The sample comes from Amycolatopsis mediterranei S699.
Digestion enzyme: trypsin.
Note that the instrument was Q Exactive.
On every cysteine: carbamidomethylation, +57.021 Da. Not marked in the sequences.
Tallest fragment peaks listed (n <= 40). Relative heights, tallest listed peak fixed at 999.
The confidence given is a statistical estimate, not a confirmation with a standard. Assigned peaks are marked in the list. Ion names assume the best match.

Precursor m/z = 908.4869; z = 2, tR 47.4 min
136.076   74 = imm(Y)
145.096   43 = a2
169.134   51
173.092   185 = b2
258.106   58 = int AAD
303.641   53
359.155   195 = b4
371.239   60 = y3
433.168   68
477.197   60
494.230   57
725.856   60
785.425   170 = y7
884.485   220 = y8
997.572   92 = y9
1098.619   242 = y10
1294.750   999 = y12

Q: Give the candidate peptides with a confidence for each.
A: TAADYPVTLVNSVNPVR, probability 0.99

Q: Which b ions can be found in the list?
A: b2 and b4.

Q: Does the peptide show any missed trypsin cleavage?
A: It has none.

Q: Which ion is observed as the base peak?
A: The peak at m/z 1294.750 is the ion y12, which here means the last 12 residues (PVTLVNSVNPVR), charge 1+.